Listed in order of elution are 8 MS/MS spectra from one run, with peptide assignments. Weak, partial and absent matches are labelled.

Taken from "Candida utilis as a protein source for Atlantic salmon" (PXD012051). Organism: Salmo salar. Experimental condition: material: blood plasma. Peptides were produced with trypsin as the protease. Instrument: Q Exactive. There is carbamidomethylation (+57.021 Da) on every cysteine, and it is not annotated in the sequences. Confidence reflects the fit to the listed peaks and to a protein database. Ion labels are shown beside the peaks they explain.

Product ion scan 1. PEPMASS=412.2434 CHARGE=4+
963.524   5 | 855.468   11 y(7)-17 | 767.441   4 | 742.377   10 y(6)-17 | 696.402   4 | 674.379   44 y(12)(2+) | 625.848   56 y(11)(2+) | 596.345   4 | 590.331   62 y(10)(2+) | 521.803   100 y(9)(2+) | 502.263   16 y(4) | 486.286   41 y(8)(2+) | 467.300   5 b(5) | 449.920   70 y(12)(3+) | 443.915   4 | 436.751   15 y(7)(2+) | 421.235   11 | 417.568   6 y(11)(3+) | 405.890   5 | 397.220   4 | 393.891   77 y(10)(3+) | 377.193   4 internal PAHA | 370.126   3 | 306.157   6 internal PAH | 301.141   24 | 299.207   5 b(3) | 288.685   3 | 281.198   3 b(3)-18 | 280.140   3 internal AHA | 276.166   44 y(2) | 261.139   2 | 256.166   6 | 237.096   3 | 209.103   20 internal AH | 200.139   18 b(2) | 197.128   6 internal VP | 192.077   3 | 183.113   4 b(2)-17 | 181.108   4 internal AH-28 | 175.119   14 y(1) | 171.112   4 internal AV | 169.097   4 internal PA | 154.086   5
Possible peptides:
#1 AKVPAHAVITRPETR (near certain, 99%)
Formula: C72H124N24O20 | Explained intensity: 88% | Observed mass: 1644.944 Da

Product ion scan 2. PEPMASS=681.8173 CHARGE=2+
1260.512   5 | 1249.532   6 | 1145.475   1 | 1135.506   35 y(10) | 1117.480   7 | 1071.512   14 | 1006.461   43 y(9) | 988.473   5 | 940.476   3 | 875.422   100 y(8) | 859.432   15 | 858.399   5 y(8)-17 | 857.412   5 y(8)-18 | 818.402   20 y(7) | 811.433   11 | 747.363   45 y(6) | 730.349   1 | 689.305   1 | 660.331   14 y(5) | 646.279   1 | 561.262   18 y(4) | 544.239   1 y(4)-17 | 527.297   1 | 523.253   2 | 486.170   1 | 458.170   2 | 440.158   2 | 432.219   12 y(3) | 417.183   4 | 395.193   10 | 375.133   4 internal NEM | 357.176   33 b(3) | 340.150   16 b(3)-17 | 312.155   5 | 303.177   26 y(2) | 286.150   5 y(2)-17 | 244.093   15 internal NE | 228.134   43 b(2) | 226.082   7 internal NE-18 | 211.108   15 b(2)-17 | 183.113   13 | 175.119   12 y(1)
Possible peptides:
#1 LNEMGASVEEQR (likely, 75%)
Observed mass: 1361.620 Da

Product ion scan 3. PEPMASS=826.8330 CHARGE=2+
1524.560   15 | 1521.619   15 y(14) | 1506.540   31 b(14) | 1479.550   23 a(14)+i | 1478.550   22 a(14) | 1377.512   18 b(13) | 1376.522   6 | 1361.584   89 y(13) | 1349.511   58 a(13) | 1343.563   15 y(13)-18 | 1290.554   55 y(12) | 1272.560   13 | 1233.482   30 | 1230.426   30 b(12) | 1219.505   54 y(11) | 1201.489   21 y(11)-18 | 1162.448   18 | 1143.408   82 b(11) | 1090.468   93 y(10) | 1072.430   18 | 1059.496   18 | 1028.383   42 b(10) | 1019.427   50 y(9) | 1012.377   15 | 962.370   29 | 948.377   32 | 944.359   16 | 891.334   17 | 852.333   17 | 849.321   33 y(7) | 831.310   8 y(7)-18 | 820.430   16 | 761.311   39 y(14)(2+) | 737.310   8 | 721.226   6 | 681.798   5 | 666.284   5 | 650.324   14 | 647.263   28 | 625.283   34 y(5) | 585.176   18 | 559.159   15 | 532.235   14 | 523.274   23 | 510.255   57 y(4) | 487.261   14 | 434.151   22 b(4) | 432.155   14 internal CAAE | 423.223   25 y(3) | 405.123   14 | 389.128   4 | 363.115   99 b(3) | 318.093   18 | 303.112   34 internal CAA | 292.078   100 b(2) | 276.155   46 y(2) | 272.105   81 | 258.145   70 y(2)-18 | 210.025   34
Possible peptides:
#1 MCAAEAAVSDDSFEK + a sodium ion in place of a proton (+21.982 Da) (site open) (very likely, 90%)
Taxon: Salmo salar | Observed mass: 1651.651 Da

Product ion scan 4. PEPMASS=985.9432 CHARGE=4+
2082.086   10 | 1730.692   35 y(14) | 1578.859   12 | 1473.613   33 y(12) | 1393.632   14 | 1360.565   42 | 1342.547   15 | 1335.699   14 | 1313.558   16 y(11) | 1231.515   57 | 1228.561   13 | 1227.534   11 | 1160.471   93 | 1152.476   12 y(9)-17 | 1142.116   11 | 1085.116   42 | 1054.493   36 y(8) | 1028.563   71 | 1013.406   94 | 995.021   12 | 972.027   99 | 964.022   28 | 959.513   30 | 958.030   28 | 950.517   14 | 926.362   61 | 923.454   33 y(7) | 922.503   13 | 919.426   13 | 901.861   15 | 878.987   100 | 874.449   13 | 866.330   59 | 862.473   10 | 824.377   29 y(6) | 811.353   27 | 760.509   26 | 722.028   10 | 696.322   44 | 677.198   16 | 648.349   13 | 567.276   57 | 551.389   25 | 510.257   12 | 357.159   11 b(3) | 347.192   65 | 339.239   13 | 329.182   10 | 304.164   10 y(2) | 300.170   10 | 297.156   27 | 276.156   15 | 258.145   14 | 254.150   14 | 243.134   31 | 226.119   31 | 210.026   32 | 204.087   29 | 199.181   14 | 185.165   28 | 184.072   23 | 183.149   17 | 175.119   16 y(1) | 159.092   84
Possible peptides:
#1 MPQASFQEM[Oxidation]GGMVDKIVATVAPCCSGDMVTCMKER with an M+3 precursor (toss-up, 45%)
#2 MPQASFQEMGGM[Oxidation]VDKIVATVAPCCSGDMVTCMKER with an M+3 precursor (long shot, 35%)
The peaks do not settle the modification site.
Taxon: Salmo salar | Observed mass: 3939.744 Da (M+3 peak)

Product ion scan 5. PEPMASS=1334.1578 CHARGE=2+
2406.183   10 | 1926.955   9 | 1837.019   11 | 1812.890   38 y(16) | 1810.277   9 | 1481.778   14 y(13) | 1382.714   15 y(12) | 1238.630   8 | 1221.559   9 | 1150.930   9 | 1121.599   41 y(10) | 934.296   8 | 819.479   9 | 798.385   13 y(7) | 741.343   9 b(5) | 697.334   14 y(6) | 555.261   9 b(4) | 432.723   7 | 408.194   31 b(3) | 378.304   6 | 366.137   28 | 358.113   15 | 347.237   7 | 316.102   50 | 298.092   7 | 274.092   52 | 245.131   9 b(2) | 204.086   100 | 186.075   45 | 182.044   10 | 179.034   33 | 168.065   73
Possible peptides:
#1 MLYFWISDEVFNPLITAAHQDR with an M+1 precursor (very likely, 90%)
Formula: C124H180N30O34S | Explained intensity: 27% | Taxon: Salmo salar | Observed mass: 2666.301 Da (M+1 peak)

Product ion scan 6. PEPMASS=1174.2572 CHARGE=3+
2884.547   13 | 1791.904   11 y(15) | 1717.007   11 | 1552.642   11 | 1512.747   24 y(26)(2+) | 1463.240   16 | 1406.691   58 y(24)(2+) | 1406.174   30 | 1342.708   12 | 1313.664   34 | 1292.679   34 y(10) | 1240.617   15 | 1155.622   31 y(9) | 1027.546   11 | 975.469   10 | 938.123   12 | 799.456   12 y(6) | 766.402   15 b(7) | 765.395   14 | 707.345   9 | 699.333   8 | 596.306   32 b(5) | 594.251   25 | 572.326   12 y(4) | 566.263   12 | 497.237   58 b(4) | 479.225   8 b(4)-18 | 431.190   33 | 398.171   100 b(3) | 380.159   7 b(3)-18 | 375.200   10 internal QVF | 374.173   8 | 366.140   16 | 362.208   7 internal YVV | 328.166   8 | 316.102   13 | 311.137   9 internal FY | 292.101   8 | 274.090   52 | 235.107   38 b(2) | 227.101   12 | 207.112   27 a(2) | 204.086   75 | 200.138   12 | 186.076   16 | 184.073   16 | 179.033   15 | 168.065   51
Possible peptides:
#1 SFYVVLGEFDTEVKDGQ[Deamidated]EAIHQVEQVFIHR (likely, 80%)
Observed mass: 3519.750 Da

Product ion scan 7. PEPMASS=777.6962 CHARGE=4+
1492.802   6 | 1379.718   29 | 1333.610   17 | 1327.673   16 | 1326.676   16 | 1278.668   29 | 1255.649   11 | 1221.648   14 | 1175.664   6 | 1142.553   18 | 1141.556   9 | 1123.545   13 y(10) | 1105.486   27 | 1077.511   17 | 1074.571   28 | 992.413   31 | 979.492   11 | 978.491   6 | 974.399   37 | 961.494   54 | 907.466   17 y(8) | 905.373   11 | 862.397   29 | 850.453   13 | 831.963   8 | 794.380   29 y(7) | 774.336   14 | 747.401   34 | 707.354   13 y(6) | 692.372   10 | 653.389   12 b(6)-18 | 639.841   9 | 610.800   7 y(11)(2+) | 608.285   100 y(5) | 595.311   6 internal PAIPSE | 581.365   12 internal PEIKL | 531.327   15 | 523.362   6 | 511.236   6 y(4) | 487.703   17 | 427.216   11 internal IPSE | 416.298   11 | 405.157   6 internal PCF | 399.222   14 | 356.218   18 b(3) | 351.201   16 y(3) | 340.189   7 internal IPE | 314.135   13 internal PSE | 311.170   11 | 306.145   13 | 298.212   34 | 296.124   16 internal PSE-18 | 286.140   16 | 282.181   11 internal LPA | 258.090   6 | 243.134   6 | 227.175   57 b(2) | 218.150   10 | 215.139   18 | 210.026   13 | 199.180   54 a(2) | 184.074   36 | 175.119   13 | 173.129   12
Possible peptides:
#1 LLEITTLQIPEIKLPAIPSEISVPCFGK with an M+1 precursor (very likely, 90%)
Formula: C144H240N32O41S | Explained intensity: 36% | Taxon: Salmo salar | Observed mass: 3106.756 Da (M+1 peak)

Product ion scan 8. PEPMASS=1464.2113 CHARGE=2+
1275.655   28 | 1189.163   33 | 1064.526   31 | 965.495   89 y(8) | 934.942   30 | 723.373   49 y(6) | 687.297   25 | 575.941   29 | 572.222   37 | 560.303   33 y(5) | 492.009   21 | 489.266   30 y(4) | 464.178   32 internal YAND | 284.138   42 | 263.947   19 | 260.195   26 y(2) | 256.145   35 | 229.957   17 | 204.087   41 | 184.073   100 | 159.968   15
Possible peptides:
#1 TINSPWCQLFDEADALVLEYANDLK with an M+2 precursor (toss-up, 60%)
Observed mass: 2926.408 Da (M+2 peak)